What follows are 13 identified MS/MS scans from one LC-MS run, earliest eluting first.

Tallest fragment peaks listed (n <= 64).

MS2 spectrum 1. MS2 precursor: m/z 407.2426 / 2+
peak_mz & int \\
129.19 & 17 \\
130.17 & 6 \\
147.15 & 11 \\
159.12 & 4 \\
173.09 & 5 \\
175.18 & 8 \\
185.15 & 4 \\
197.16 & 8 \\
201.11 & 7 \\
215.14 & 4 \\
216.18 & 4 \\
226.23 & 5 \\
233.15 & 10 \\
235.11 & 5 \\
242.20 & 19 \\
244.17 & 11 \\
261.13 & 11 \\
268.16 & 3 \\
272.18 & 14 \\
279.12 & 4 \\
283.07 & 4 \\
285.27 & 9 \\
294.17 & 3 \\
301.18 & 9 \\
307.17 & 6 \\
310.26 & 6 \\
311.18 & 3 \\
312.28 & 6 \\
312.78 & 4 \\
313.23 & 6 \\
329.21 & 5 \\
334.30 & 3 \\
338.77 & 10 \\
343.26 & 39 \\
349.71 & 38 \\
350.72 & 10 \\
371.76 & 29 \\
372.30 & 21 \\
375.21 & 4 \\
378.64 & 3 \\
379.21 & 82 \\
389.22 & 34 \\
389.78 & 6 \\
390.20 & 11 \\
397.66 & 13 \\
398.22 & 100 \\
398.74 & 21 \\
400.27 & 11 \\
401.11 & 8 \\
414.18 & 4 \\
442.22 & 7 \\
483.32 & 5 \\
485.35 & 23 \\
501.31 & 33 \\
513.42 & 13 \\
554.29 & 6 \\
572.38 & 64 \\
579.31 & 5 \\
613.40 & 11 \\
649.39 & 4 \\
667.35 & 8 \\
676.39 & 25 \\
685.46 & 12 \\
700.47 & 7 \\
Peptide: AGLAEKPK
Confidence in the match: very strong, 99%
Formula: C36H64N10O11
Monoisotopic mass: 812.4756 Da
Intensity explained: 46%
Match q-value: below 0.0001
Protein match: Uncharacterized protein (AB1Y20_011073, A0AB34IPF2)
Identified fragments: 129.19 is b2, 147.15 is y1, 226.23 is y2-H2O, 242.20 is b3, 244.17 is y2, 285.27 is a4, 313.23 is b4, 343.26 is y6++, 371.76 is y7++, 372.30 is y3, 398.22 is p-H2O++, 442.22 is b5, 483.32 is y4-H2O, 501.31 is y4, 554.29 is y5-H2O, 572.38 is y5, 649.39 is b7-H2O, 667.35 is b7, 685.46 is y6

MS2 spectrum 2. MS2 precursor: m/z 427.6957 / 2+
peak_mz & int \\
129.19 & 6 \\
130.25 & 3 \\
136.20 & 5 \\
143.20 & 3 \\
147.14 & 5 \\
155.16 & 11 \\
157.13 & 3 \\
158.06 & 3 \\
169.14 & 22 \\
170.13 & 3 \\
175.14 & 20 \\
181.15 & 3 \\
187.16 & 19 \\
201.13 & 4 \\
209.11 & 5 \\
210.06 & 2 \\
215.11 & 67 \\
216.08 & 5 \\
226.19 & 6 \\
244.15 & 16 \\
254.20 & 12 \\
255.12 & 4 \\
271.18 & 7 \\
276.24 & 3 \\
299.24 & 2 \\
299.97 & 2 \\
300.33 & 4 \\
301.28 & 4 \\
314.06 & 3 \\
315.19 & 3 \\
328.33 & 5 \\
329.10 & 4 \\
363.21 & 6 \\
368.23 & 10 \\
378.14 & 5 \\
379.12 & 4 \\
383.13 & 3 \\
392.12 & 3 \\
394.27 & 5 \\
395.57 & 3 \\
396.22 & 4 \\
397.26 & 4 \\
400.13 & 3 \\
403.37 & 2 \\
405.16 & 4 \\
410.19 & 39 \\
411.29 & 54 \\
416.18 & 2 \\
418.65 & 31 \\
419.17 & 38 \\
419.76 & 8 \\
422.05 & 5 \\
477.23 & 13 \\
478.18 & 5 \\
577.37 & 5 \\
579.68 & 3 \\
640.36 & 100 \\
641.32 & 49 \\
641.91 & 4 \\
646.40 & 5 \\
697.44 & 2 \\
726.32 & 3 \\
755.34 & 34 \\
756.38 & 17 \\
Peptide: VDYNSEK
Confidence in the match: very strong, 99%
Formula: C36H55N9O15
Monoisotopic mass: 853.3818 Da
Intensity explained: 49%
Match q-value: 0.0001
Protein match: 20 kDa chaperonin, chloroplastic (AB1Y20_011501, A0AB34IG45)
Identified fragments: 147.14 is y1, 187.16 is a2, 215.11 is b2, 276.24 is y2, 363.21 is y3, 378.14 is b3, 419.17 is p-H2O++, 477.23 is y4, 478.18 is y4 isotope, 640.36 is y5, 641.32 is y5 isotope, 755.34 is y6, 756.38 is y6 isotope

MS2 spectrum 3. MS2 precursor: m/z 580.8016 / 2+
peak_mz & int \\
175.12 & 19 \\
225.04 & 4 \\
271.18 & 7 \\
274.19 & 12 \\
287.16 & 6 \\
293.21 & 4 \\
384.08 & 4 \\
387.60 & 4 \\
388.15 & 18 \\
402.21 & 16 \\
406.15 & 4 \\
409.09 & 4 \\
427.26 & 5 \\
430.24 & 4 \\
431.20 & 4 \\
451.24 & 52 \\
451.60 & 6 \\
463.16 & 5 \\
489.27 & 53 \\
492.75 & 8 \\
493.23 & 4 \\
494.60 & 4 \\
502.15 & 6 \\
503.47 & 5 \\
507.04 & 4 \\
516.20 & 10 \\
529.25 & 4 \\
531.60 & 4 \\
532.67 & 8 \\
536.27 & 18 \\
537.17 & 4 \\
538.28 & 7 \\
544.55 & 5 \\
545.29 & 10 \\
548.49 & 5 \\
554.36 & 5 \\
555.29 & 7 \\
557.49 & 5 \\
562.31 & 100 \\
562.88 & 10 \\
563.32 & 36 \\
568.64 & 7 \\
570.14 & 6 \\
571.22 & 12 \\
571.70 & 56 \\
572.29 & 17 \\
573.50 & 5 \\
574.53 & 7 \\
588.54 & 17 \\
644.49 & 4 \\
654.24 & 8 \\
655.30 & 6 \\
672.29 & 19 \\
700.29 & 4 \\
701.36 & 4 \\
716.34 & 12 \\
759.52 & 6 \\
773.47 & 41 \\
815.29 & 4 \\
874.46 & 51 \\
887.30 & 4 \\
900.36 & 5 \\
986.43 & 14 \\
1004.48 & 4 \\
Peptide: TGQTGQVSQVR
Confidence in the match: very strong, 99%
Formula: C46H81N17O18
Monoisotopic mass: 1159.5945 Da
Intensity explained: 43%
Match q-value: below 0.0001
Protein match: 40S ribosomal protein S28 (AB1Y20_021041, A0AB34JII0)
Identified fragments: 175.12 is y1, 274.19 is y2, 287.16 is b3, 388.15 is b4, 402.21 is y3, 427.26 is b5-H2O, 489.27 is y4, 545.29 is a6, 555.29 is b6-H2O, 571.70 is p-H2O++, 654.24 is b7-H2O, 672.29 is b7, 716.34 is y6, 773.47 is y7, 874.46 is y8, 986.43 is b10

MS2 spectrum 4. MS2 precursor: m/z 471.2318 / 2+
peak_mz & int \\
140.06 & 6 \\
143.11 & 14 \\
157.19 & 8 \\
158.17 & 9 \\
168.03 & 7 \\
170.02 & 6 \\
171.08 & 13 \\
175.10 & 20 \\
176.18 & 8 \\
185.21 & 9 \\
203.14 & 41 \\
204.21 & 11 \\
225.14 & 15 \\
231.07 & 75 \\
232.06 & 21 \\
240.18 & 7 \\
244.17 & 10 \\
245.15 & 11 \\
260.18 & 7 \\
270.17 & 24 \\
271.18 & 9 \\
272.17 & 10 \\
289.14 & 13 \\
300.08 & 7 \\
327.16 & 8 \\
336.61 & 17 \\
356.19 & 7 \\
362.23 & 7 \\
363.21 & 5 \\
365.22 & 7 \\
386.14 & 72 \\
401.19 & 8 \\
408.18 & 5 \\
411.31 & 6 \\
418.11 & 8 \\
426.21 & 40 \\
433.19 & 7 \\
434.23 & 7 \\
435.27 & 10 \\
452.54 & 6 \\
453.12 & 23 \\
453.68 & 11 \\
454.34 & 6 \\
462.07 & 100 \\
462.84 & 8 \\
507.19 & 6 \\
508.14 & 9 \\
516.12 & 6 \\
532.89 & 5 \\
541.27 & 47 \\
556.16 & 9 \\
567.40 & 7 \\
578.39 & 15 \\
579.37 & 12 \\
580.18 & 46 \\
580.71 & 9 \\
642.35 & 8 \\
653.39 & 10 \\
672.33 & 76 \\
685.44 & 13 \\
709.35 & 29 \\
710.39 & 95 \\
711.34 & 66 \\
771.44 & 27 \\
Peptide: GLVMDHGGR
Confidence in the match: very strong, 99%
Formula: C38H64N14O12S
Monoisotopic mass: 940.4549 Da
Intensity explained: 50%
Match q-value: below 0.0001
Protein match: T-complex protein 1 subunit zeta (AB1Y20_017140, A0AB34I864)
Identified fragments: 143.11 is a2, 157.19 is y1-H2O, 171.08 is b2, 175.10 is y1, 270.17 is b3, 272.17 is y3-NH3, 289.14 is y3, 336.61 is y6++, 386.14 is y7++, 401.19 is b4, 408.18 is y4-H2O, 426.21 is y4, 462.07 is p-H2O++, 516.12 is b5, 541.27 is y5, 653.39 is b6, 672.33 is y6, 710.39 is b7, 771.44 is y7

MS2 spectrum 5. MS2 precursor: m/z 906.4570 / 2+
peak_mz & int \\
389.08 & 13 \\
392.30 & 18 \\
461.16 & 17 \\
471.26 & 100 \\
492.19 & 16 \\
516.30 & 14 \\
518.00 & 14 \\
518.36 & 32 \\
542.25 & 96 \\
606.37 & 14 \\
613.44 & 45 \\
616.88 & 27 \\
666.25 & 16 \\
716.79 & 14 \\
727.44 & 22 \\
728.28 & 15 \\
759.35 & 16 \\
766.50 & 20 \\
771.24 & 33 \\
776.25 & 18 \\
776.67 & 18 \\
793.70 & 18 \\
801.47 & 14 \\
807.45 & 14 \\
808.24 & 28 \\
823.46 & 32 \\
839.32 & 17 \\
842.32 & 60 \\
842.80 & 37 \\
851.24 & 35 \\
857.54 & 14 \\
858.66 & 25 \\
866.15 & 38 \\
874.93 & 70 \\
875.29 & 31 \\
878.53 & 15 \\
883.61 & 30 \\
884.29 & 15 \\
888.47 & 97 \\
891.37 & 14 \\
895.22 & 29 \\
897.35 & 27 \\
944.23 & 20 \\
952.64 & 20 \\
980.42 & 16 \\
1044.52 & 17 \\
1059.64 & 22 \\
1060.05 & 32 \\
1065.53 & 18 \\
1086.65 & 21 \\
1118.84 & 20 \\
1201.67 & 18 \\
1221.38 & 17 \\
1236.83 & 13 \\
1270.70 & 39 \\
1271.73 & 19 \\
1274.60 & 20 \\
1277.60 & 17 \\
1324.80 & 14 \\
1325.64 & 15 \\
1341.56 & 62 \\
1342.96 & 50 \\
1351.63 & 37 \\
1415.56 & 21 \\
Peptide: GAM(+15.99)GQQQQQLLAAPQAR
Confidence in the match: strong, 90%
Formula: C74H126N26O25S
Monoisotopic mass: 1810.9108 Da
Intensity explained: 31%
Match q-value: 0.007
Protein match: Association with the SNF1 complex (ASC) domain-containing protein (AB1Y20_016648, A0AB34IDC8)
Identified fragments: 461.16 is b5, 471.26 is y4, 542.25 is y5, 613.44 is y6, 839.32 is y8, 842.32 is y15++, 897.35 is p-H2O++, 1086.65 is b10, 1270.70 is b12, 1271.73 is b12 isotope, 1341.56 is b13, 1351.63 is y12

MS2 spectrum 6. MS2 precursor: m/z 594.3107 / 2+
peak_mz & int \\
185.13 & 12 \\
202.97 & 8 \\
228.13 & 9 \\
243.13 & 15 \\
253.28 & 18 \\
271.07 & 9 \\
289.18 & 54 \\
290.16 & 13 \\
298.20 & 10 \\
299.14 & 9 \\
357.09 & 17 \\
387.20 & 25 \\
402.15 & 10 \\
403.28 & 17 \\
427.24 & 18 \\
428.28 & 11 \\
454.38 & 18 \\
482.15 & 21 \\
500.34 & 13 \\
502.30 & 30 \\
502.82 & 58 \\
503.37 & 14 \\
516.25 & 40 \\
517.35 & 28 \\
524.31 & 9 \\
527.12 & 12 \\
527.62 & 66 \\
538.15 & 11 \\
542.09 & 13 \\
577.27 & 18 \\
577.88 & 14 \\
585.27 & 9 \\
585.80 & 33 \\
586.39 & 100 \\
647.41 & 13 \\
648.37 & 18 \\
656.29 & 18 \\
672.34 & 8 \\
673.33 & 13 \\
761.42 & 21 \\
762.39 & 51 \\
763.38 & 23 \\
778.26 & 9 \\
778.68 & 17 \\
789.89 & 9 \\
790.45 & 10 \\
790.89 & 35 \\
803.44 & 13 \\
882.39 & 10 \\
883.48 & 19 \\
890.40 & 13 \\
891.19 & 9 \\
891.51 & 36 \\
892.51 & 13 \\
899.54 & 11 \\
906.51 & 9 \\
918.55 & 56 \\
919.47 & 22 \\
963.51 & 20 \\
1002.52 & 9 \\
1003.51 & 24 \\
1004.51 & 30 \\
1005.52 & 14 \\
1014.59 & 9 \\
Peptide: LALENMNINR
Confidence in the match: very strong, 99%
Formula: C49H86N16O16S
Monoisotopic mass: 1186.6128 Da
Intensity explained: 23%
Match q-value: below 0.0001
Protein match: Charged multivesicular body protein 4b (AB1Y20_017646, A0AB34JPN0)
Identified fragments: 185.13 is b2, 289.18 is y2, 298.20 is b3, 402.15 is y3, 427.24 is b4, 502.30 is y8++, 516.25 is y4, 524.31 is b5-NH3, 585.80 is p-H2O++, 647.41 is y5, 672.34 is b6, 761.42 is y6, 890.40 is y7, 899.54 is b8, 1003.51 is y8

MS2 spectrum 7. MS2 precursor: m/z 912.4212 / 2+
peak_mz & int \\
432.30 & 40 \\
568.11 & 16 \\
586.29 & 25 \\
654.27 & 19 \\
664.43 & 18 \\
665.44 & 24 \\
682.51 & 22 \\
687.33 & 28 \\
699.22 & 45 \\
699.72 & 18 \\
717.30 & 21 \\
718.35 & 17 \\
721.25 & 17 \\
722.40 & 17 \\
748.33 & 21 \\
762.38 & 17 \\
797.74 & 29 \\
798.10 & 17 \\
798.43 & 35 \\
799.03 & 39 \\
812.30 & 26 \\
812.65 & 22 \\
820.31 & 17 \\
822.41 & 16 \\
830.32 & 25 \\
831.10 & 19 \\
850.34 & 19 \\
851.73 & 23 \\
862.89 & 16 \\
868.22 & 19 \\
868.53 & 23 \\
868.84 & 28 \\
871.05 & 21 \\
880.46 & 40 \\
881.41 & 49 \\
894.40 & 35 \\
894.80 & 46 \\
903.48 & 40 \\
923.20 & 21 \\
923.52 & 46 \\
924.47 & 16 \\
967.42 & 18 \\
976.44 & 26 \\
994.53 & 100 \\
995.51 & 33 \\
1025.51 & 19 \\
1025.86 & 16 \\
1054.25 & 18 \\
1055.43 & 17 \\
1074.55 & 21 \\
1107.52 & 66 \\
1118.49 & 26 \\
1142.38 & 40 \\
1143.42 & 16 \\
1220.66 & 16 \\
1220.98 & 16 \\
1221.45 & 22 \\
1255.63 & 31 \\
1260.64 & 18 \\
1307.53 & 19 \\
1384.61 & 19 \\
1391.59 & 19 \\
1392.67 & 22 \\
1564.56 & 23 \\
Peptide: EGEGC(+57.02)ALLATTGVTDSSR
Confidence in the match: strong, 90%
Formula: C72H122N22O31S
Monoisotopic mass: 1822.8367 Da
Intensity explained: 32%
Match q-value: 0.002
Protein match: Polycystin cation channel PKD1/PKD2 domain-containing protein (AB1Y20_016555, A0AB34IBN8)
Identified fragments: 586.29 is b6-H2O, 664.43 is y6, 699.22 is b7-H2O, 717.30 is b7, 721.25 is y7, 812.30 is b8-H2O, 822.41 is y8, 830.32 is b8, 903.48 is p-H2O++, 923.52 is y9, 924.47 is y9 isotope, 976.44 is y10-H2O, 994.53 is y10, 995.51 is y10 isotope, 1107.52 is y11, 1220.66 is y12

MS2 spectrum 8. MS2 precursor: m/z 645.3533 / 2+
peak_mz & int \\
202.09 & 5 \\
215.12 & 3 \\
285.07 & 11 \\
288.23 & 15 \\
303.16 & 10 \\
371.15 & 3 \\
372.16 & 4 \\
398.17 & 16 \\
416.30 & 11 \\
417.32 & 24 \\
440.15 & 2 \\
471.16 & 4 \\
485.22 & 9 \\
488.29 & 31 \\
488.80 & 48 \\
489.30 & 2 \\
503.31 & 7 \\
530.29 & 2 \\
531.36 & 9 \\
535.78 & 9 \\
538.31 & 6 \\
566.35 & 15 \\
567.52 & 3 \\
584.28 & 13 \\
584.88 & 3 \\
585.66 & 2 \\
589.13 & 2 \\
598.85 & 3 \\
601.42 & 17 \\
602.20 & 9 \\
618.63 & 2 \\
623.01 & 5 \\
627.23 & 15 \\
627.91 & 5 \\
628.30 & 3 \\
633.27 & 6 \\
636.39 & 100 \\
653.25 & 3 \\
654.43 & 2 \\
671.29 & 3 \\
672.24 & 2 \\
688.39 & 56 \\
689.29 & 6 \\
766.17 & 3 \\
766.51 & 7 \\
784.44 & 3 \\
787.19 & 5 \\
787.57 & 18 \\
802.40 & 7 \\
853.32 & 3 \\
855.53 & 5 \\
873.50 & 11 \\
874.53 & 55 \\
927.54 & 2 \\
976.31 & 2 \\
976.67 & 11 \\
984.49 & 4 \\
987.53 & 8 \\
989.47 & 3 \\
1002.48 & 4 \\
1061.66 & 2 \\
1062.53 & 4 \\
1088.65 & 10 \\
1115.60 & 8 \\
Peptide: SNTLSVSLAEIR
Confidence in the match: very strong, 99%
Formula: C54H96N16O20
Monoisotopic mass: 1288.6987 Da
Intensity explained: 67%
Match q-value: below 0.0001
Protein match: F5/8 type C domain-containing protein (AB1Y20_019181, A0AB34JTA6)
Identified fragments: 202.09 is b2, 285.07 is b3-H2O, 288.23 is y2, 303.16 is b3, 398.17 is b4-H2O, 416.30 is b4, 417.32 is y3, 485.22 is b5-H2O, 488.29 is y4, 503.31 is b5, 584.28 is b6-H2O or y5-NH3, 601.42 is y5, 636.39 is p-H2O++, 688.39 is y6, 784.44 is b8-H2O, 787.57 is y7, 802.40 is b8, 855.53 is b9-H2O, 873.50 is b9, 874.53 is y8, 984.49 is b10-H2O, 987.53 is y9, 1002.48 is b10, 1088.65 is y10, 1115.60 is b11

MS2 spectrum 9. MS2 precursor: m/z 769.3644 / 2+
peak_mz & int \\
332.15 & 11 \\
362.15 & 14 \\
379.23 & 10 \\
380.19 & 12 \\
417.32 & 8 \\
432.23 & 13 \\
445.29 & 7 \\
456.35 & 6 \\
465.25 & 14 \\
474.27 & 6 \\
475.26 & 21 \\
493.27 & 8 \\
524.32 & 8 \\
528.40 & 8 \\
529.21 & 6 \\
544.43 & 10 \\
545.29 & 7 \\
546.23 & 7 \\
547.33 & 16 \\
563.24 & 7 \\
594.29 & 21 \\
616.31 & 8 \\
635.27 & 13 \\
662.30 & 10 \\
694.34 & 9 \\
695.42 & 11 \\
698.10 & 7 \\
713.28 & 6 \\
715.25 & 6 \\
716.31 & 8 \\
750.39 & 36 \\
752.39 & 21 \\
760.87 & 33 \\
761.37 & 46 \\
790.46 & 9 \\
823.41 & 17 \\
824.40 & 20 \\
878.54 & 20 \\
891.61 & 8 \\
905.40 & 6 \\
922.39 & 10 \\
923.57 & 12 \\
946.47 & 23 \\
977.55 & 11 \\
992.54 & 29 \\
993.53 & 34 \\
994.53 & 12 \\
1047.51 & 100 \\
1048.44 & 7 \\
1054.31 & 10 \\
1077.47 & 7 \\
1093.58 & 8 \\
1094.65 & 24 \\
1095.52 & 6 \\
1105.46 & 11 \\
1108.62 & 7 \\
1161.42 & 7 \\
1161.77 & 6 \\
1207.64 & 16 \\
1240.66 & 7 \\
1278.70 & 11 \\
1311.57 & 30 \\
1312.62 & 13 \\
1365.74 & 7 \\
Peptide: VQAGEMVEFDSGLR
Confidence in the match: strong, 90%
Formula: C65H104N18O23S
Monoisotopic mass: 1536.7242 Da
Intensity explained: 9%
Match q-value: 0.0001
Protein match: ATP synthase subunit alpha (AB1Y20_004605, A0AB34IZR1)
Identified fragments: 432.23 is y4, 547.33 is y5, 616.31 is b6, 694.34 is y6, 715.25 is b7, 823.41 is y7, 905.40 is y8-NH3, 922.39 is y8

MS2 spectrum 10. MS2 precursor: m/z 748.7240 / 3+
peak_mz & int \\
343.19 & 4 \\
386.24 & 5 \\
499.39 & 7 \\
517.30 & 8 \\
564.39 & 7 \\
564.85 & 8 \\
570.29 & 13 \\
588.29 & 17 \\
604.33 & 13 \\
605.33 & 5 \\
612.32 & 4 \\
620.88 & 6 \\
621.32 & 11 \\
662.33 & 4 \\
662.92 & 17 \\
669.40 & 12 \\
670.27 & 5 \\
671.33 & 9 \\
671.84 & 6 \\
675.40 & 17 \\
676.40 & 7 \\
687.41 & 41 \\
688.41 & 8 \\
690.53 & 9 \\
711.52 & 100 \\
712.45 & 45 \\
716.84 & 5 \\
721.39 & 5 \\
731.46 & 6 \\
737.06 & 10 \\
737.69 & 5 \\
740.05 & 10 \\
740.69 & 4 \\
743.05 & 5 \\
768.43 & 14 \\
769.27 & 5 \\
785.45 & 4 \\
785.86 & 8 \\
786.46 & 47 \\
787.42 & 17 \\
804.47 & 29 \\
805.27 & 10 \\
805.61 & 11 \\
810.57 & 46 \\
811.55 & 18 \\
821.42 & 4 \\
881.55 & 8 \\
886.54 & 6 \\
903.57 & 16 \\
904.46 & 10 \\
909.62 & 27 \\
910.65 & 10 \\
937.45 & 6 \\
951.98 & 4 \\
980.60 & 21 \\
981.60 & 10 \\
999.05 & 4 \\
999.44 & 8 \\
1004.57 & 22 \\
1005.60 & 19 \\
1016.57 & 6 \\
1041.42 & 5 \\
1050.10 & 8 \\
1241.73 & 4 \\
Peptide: VNEASKLEGQALTVEANELTK
Confidence in the match: strong, 90%
Formula: C95H162N26O36
Monoisotopic mass: 2243.1645 Da
Intensity explained: 31%
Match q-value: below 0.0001
Protein match: Alanine--tRNA ligase (AB1Y20_018732, A0AB34JSZ8)
Identified fragments: 343.19 is b3, 386.24 is a4, 564.39 is b11++, 604.33 is y5, 605.33 is y5 isotope, 621.32 is b12++, 671.33 is b13++, 675.40 is y6, 676.40 is y6 isotope, 687.41 is y13++, 785.45 is b15++, 786.46 is y7-H2O, 804.47 is y7, 886.54 is y8-NH3, 903.57 is y8, 904.46 is y8 isotope, 999.44 is b19++, 1004.57 is y9

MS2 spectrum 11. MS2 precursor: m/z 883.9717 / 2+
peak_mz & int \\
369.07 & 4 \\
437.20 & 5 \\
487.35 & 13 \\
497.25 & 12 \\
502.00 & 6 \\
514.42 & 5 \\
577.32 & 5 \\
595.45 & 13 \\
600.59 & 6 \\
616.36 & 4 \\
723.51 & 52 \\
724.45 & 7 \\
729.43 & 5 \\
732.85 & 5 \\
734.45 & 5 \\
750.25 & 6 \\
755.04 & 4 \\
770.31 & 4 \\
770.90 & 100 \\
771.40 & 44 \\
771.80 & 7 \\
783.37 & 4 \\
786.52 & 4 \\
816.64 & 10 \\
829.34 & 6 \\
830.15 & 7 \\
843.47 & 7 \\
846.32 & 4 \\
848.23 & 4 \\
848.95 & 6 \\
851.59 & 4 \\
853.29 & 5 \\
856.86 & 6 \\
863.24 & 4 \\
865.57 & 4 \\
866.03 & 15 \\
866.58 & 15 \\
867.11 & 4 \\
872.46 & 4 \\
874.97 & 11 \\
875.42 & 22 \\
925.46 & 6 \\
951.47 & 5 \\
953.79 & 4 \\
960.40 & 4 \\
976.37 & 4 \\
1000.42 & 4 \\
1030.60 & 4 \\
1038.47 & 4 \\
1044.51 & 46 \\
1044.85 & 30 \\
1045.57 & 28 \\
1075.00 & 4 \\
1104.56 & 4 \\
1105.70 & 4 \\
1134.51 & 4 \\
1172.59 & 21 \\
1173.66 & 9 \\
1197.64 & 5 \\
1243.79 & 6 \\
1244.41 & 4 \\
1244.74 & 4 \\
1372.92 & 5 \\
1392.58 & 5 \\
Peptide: ILPAEAQPMSLEALQR
Confidence in the match: very strong, 99%
Formula: C77H131N21O24S
Monoisotopic mass: 1765.9397 Da
Intensity explained: 46%
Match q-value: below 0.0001
Protein match: Transmembrane protein (AB1Y20_000458, A0AB34K867)
Identified fragments: 487.35 is y4, 577.32 is b6-H2O, 595.45 is b6, 616.36 is y5, 723.51 is b7, 724.45 is b7 isotope, 729.43 is y6, 770.90 is y14++, 816.64 is y7, 874.97 is p-H2O++, 951.47 is b9, 1044.51 is y9, 1172.59 is y10, 1173.66 is y10 isotope, 1243.79 is y11, 1372.92 is y12

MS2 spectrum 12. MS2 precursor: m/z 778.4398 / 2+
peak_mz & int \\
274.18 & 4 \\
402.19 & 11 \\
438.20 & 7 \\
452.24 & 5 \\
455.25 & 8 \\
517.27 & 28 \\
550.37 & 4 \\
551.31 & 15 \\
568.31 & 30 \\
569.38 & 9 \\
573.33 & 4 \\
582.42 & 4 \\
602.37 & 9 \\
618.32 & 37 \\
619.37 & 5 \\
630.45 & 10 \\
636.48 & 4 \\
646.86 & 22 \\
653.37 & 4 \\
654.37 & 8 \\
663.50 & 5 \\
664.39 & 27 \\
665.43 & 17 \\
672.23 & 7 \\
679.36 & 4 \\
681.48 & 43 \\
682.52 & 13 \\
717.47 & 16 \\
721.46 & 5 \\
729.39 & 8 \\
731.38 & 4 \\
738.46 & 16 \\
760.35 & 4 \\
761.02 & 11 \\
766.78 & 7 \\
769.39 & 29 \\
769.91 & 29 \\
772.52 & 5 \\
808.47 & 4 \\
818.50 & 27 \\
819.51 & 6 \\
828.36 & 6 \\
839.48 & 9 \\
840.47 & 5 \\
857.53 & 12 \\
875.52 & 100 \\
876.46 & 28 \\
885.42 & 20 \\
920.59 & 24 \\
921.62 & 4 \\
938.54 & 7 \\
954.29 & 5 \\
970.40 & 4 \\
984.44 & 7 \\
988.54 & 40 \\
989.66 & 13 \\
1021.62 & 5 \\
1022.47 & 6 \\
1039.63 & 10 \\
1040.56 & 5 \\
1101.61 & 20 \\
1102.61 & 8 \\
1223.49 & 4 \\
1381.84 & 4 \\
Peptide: AVNGLLIGTVTDGAVR
Confidence in the match: very strong, 99%
Formula: C67H118N20O22
Monoisotopic mass: 1554.8730 Da
Intensity explained: 74%
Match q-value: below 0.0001
Protein match: MPN domain-containing protein (AB1Y20_014100, A0AB34IIC3)
Identified fragments: 274.18 is y2, 402.19 is y4, 455.25 is b5, 517.27 is y5, 550.37 is b6-H2O, 551.31 is b6-NH3, 568.31 is b6, 569.38 is b6 isotope, 618.32 is y6, 619.37 is y6 isotope, 636.48 is y13++, 653.37 is a7, 663.50 is b7-H2O, 664.39 is b7-NH3, 681.48 is b7, 682.52 is b7 isotope, 717.47 is y7, 721.46 is b8-NH3, 738.46 is b8, 769.39 is p-H2O++, 818.50 is y8, 819.51 is y8 isotope, 839.48 is b9, 840.47 is b9 isotope, 857.53 is y9-H2O, 875.52 is y9, 876.46 is y9 isotope, 920.59 is b10-H2O, 938.54 is b10, 988.54 is y10, 989.66 is y10 isotope, 1021.62 is b11-H2O, 1039.63 is b11, 1040.56 is b11 isotope, 1101.61 is y11, 1102.61 is y11 isotope, 1381.84 is b15

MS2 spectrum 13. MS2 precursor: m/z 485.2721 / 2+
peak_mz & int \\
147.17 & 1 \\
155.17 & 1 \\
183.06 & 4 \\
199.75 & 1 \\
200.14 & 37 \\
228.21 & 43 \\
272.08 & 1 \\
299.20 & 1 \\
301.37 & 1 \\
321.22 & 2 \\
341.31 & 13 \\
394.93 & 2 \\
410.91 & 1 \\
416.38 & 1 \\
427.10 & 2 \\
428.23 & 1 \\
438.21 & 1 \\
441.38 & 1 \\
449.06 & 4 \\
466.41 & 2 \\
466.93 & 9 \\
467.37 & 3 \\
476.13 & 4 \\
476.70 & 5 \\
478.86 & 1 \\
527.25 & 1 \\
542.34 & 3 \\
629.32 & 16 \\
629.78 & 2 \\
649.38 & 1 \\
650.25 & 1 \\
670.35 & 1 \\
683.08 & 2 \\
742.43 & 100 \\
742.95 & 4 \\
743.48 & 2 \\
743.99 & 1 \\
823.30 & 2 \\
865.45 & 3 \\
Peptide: NIISFFTK
Confidence in the match: strong, 95%
Formula: C47H72N10O12
Monoisotopic mass: 968.5331 Da
Intensity explained: 75%
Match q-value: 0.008
Protein match: RNA helicase (AB1Y20_000255, A0AB34K8I4)
Identified fragments: 200.14 is a2, 228.21 is b2, 341.31 is b3, 542.34 is y4, 629.32 is y5, 742.43 is y6, 823.30 is b7

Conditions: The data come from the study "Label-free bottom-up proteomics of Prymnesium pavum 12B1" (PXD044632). The biological material was derived from Prymnesium parvum. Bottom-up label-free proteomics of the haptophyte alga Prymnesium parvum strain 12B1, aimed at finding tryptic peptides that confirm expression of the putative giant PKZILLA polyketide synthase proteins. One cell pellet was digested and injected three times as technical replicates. Sample details: strain: 12B1; material: lyophilized cell pellet; extract: tryptic peptides (urea/SDS lysate). Protease used: trypsin. Spectra from Orbitrap Fusion, fragmentation method CID. Fragment m/z values are accurate only to about 0.5.